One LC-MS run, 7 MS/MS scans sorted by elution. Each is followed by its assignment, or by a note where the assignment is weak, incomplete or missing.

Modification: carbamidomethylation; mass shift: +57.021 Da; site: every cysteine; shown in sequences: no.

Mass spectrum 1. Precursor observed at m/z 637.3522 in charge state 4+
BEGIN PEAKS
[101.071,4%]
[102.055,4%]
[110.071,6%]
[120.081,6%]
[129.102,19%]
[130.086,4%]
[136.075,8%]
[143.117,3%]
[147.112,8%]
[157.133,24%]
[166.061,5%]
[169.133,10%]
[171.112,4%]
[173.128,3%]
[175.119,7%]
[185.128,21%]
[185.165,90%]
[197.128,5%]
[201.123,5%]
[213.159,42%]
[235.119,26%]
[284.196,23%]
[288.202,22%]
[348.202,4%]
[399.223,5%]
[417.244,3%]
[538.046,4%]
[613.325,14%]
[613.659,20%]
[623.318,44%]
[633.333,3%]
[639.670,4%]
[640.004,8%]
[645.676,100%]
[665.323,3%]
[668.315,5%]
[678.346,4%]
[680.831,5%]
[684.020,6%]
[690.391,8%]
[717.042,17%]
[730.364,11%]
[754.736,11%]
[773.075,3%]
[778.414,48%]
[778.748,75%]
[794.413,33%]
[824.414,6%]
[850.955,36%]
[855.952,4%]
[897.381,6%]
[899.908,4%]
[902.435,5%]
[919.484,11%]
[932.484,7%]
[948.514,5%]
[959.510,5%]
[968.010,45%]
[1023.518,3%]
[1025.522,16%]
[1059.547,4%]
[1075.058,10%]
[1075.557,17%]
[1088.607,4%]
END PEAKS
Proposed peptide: LVAIVDPHIKVDSGYRVHEELR isolated at M+1, probability 99%
Fragment ions: 175.119 y(1) | 288.202 y(2) | 417.244 y(3) | 623.318 y(10)^2 | 680.831 y(11)^2 | 730.364 y(12)^2 | 794.413 y(13)^2 | 850.955 y(14)^2 | 919.484 y(15)^2 | 613.325 y(15)^3 | 968.010 y(16)^2 | 645.676 y(16)^3 | 1025.522 y(17)^2 | 684.020 y(17)^3 | 1075.058 y(18)^2 | 717.042 y(18)^3 | 754.736 y(19)^3 | 778.414 y(20)^3 | 213.159 b(2) | 284.196 b(3) | 185.165 a(2) | 143.117 int. VA-28 | 157.133 int. AI-28 | 171.112 int. VA | 185.128 int. AI | 235.119 int. PH | 348.202 int. PHI | 399.223 int. AIVD | 690.391 int. PHIKVD | 102.055 imm E | 110.071 imm H | 136.075 imm Y | 613.659 y(15)^3+i | 778.748 y(20)^3+i | 1075.557 y(18)^2+i

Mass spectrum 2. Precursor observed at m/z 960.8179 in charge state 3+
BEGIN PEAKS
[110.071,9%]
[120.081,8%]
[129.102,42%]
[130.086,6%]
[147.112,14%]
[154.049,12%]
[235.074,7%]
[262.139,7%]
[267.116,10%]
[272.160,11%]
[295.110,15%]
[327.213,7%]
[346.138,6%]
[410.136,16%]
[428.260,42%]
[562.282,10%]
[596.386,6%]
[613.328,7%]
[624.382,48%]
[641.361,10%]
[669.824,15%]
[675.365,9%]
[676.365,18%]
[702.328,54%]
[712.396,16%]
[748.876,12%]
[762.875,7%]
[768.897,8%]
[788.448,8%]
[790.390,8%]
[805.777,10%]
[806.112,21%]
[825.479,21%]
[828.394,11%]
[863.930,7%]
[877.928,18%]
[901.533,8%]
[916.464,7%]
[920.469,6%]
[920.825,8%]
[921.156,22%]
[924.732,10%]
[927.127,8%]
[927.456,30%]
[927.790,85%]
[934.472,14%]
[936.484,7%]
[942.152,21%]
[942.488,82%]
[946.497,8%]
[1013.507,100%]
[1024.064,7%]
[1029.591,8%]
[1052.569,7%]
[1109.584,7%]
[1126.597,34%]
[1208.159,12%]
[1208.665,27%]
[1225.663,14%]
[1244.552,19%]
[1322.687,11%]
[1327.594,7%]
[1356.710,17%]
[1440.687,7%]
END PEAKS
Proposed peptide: RVATPVDW[Oxidation]KDGD[Dehydrated]SVMVLPTIPEEEAK, probability 40%
Fragment ions: 147.112 y(1) | 702.328 y(6) | 916.464 y(8) | 1013.507 y(9) | 1126.597 y(10) | 1225.663 y(11) | 1356.710 y(12) | 327.213 b(3) | 428.260 b(4) | 624.382 b(6) | 669.824 b(12)^2 | 762.875 b(14)^2 | 828.394 b(15)^2 | 877.928 b(16)^2 | 934.472 b(17)^2 | 129.102 y(1)-18 | 130.086 y(1)-17 | 120.081 b(2)-17^2 | 596.386 a(6) | 272.160 int. VAT

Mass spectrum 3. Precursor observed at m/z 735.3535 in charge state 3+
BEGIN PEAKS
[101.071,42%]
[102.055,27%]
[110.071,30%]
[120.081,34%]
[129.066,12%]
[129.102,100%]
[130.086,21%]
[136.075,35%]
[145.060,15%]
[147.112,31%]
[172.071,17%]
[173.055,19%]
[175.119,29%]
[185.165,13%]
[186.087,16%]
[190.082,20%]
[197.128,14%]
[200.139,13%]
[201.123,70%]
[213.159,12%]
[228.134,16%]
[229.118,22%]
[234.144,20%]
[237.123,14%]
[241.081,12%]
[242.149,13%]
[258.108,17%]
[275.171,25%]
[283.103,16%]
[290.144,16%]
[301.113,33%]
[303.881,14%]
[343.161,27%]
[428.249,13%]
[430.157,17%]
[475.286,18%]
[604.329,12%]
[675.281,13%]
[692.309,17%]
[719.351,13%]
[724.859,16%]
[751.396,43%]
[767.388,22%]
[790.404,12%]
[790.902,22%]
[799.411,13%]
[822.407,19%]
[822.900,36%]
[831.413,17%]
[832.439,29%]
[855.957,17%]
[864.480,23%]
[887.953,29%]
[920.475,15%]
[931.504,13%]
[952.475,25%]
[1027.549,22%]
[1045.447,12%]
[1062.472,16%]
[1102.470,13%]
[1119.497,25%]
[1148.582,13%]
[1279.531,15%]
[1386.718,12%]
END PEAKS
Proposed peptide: N[Deamidated]GQEIQM[Oxidation]SGSKYIFESIGAK, probability 90% / NGQ[Deamidated]EIQM[Oxidation]SGSKYIFESIGAK, probability 10%
Fragment ions under the best match: 147.112 y(1) | 275.171 y(3) | 475.286 y(5) | 604.329 y(6) | 751.396 y(7) | 864.480 y(8) | 1027.549 y(9) | 1386.718 y(13) | 767.388 y(14)^2 | 831.413 y(15)^2 | 887.953 y(16)^2 | 952.475 y(17)^2 | 173.055 b(2) | 301.113 b(3) | 430.157 b(4) | 129.102 y(1)-18 | 130.086 y(1)-17 | 200.139 y(2)-18 | 201.123 y(2)-17 | 799.411 y(15)-64^2 | 822.407 y(15)-18^2 | 822.900 y(15)-17^2 | 855.957 y(16)-64^2 | 920.475 y(17)-64^2 | 283.103 b(3)-18 | 145.060 a(2) | 129.066 int. GA | 186.087 int. GQ | 242.149 int. IQ | 258.108 int. QE | 101.071 imm Q | 102.055 imm E | 120.081 imm F | 136.075 imm Y

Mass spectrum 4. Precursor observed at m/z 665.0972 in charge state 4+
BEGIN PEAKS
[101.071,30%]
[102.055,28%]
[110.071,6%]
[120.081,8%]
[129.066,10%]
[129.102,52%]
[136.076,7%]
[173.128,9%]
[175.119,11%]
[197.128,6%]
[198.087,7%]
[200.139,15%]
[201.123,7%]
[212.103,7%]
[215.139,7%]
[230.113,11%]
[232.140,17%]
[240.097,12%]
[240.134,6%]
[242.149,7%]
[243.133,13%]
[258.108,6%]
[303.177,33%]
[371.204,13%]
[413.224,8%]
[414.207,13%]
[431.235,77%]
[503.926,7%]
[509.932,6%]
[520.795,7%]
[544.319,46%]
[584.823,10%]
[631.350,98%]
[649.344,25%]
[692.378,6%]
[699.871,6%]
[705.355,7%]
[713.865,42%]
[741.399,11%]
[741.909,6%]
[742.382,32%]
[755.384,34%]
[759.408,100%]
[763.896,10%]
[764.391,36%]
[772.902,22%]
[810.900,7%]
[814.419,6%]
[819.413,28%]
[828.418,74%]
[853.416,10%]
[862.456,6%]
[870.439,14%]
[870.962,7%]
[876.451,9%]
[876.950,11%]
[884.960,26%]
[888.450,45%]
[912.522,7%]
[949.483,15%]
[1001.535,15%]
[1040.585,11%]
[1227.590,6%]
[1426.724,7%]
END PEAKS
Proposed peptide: AKSELNRLQQEETQLEQSIQAGR isolated at M+1, probability 99%
Fragment ions: 175.119 y(1) | 232.140 y(2) | 303.177 y(3) | 431.235 y(4) | 544.319 y(5) | 631.350 y(6) | 759.408 y(7) | 888.450 y(8) | 1001.535 y(9) | 200.139 b(2) | 912.522 b(8) | 1040.585 b(9) | 520.795 b(9)^2 | 584.823 b(10)^2 | 649.344 b(11)^2 | 1426.724 b(12) | 713.865 b(12)^2 | 764.391 b(13)^2 | 509.932 b(13)^3 | 828.418 b(14)^2 | 884.960 b(15)^2 | 949.483 b(16)^2 | 413.224 y(4)-18 | 414.207 y(4)-17 | 741.399 y(7)-18 | 742.382 y(7)-17 | 371.204 y(7)-18^2 | 870.439 y(8)-18 | 705.355 b(12)-17^2 | 755.384 b(13)-18^2 | 819.413 b(14)-18^2 | 876.451 b(15)-17^2 | 129.066 int. AG | 173.128 int. SI-28 | 201.123 int. SI | 212.103 int. TQ-18 | 215.139 int. EL-28 | 230.113 int. TQ | 240.097 int. QE-18 | 242.149 int. LQ | 243.133 int. EL | 258.108 int. QE | 101.071 imm Q | 102.055 imm E | 876.950 b(15)-17^2+i

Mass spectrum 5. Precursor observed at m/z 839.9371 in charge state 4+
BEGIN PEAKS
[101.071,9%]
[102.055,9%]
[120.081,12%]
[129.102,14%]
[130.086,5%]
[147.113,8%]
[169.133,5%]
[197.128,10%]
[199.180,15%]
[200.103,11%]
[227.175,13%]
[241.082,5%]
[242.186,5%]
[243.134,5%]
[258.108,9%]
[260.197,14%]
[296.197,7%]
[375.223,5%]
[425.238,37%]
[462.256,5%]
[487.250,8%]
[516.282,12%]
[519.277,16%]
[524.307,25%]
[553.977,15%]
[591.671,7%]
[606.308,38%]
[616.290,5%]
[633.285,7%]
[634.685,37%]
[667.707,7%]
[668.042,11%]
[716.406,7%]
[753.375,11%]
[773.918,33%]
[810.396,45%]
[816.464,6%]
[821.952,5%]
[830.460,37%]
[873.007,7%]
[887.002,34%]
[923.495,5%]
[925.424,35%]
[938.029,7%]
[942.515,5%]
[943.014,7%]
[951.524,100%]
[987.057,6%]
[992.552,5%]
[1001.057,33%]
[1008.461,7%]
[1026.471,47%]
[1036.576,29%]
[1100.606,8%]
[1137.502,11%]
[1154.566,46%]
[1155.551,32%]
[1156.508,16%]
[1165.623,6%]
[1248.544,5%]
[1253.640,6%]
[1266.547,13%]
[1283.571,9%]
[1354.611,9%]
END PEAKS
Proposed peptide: LILKNENVDRHVDLLEVAQETDGFSGSDLK isolated at M+2, probability 99%
Fragment ions: 147.113 y(1) | 260.197 y(2) | 375.223 y(3) | 462.256 y(4) | 519.277 y(5) | 606.308 y(6) | 753.375 y(7) | 810.396 y(8) | 925.424 y(9) | 1026.471 y(10) | 1283.571 y(12) | 1354.611 y(13) | 227.175 b(2) | 716.406 b(12)^2 | 773.918 b(13)^2 | 516.282 b(13)^3 | 830.460 b(14)^2 | 553.977 b(14)^3 | 887.002 b(15)^2 | 591.671 b(15)^3 | 951.524 b(16)^2 | 634.685 b(16)^3 | 1001.057 b(17)^2 | 667.707 b(17)^3 | 1036.576 b(18)^2 | 1100.606 b(19)^2 | 129.102 y(1)-18 | 130.086 y(1)-17 | 242.186 y(2)-18 | 1008.461 y(10)-18 | 1137.502 y(11)-18 | 1266.547 y(12)-17 | 633.285 y(12)-18^2 | 821.952 b(14)-17^2 | 942.515 b(16)-18^2 | 943.014 b(16)-17^2 | 992.552 b(17)-17^2 | 199.180 a(2) | 200.103 int. AQ | 243.134 int. LE | 258.108 int. QE | 101.071 imm Q | 102.055 imm E | 120.081 imm F | 668.042 b(17)^3+i

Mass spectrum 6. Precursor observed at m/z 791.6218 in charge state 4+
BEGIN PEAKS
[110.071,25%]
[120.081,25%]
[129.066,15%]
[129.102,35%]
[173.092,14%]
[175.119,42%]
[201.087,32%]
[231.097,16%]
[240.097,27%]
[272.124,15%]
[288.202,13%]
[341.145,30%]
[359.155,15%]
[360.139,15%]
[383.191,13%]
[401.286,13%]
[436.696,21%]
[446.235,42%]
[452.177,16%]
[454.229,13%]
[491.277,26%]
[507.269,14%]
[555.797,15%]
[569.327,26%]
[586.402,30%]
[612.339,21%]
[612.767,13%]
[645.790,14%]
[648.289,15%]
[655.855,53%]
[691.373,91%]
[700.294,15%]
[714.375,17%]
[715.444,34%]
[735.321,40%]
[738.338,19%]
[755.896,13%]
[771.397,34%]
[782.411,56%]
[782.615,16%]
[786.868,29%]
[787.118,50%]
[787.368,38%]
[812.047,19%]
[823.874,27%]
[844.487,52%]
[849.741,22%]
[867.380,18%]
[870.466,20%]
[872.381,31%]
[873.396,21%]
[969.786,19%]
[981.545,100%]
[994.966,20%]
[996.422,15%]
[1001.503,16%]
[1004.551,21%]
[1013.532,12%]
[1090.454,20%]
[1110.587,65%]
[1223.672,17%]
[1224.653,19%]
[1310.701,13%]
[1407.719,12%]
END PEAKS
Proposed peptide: QQTEELCATIDKVLQDSLSMHSSDSPSR isolated at M+1, probability 85%
Fragment ions: 175.119 y(1) | 446.235 y(4) | 648.289 y(6) | 735.321 y(7) | 872.381 y(8) | 436.696 y(8)^2 | 1090.454 y(10) | 645.790 y(12)^2 | 823.874 y(15)^2 | 994.966 y(18)^2 | 812.047 y(22)^3 | 849.741 y(23)^3 | 240.097 b(2)-17 | 341.145 b(3)-17 | 786.868 parent-18^4 | 787.118 parent-17^4 | 272.124 int. SPS | 359.155 int. QTE | 360.139 int. TEE | 110.071 imm H | 787.368 parent-17^4+i

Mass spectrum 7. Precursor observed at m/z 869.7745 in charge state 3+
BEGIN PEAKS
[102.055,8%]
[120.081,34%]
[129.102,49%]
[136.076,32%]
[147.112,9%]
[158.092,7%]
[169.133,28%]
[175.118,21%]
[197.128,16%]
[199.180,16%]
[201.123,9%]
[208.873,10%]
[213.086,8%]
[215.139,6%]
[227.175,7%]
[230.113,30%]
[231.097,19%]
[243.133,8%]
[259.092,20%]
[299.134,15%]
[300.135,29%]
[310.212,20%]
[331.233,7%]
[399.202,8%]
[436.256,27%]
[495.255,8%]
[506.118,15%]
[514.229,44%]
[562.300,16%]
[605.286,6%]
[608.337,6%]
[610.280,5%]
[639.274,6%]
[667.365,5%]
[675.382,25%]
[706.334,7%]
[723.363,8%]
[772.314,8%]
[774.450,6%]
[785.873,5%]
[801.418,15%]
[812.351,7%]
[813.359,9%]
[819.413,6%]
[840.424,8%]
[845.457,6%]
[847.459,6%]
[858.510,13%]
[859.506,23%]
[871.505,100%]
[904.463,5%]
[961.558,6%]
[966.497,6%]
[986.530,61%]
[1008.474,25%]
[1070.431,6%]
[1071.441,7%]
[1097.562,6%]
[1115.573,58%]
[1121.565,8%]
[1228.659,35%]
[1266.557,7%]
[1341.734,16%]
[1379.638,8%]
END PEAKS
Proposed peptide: EEPW[Oxidation]VDPNSPVLLEDPVLCALAK, probability 70% / EEP[Oxidation]WVDPNSPVLLEDPVLCALAK, probability 5%
Fragment ions under the best match: 147.112 y(1) | 331.233 y(3) | 562.300 y(5) | 675.382 y(6) | 774.450 y(7) | 871.505 y(8) | 436.256 y(8)^2 | 986.530 y(9) | 1115.573 y(10) | 1228.659 y(11) | 1341.734 y(12) | 259.092 b(2) | 772.314 b(6) | 1070.431 b(9) | 1266.557 b(11) | 1379.638 b(12) | 129.102 y(1)-18 | 201.123 y(2)-17 | 1097.562 y(10)-18 | 639.274 b(5)-18 | 102.055 a(1) | 231.097 a(2) | 169.133 int. PV-28 | 197.128 int. PV | 199.180 int. LL-28 | 213.086 int. DP | 215.139 int. LE-28 | 227.175 int. LL | 243.133 int. LE | 299.134 int. PNS | 300.135 int. PW[Oxidation] | 310.212 int. PVL | 399.202 int. PW[Oxidation]V | 495.255 int. PNSPV | 514.229 int. PW[Oxidation]VD | 608.337 int. PNSPVL | 667.365 int. PVLLED | 1071.441 b(9)+i

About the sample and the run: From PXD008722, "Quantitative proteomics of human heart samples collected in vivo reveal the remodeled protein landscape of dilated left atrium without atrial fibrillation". Sampled organism(s): Homo sapiens. Experimental condition: material: right atrium biopsy; clinical group: mitral valve regurgitation; fraction: 3. Enzymatic digestion was performed using trypsin. Acquisition: HCD on Q Exactive.